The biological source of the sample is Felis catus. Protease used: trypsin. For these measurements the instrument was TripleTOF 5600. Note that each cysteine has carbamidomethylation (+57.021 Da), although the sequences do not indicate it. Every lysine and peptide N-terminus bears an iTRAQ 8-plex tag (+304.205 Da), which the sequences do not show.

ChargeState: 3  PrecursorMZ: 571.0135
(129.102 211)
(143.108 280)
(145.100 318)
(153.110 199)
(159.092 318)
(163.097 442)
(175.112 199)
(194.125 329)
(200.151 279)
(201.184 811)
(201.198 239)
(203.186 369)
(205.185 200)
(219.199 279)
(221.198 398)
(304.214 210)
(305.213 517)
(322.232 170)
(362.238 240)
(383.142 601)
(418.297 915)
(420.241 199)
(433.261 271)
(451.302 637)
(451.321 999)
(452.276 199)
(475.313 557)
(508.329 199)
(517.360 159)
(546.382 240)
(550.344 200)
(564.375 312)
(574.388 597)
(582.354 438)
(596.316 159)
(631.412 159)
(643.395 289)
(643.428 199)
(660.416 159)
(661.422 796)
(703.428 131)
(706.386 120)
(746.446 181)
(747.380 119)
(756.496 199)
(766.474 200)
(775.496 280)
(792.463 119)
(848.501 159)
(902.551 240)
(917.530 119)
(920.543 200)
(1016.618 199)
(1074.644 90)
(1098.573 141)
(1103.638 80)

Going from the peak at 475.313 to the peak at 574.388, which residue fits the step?
Taking the difference yields 99.075, in agreement with valine (V), residue mass 99.068.

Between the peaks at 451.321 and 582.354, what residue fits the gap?
Difference 131.033, in line with methionine (M) (residue mass 131.040).

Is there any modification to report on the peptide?
Modifications to report: none.

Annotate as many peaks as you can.
305.213 [whole tag], 418.297 [b1], 451.321 [y1], 475.313 [b2], 546.382 [a3], 574.388 [b3], 582.354 [y2], 661.422 [b4], 756.496 [b5-H2O], 792.463 [y4-NH3], 902.551 [b6], 1016.618 [b7]

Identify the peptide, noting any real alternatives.
LGVSIQNLMK (99%)

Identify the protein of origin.
ABC transporter domain-containing protein (ABCA1, A0ABI7WSP6), residues 897 to 906.

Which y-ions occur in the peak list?
y1 and y2.

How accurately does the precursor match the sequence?
The calculated value is m/z 571.0181, and the resulting error is -8.0 ppm.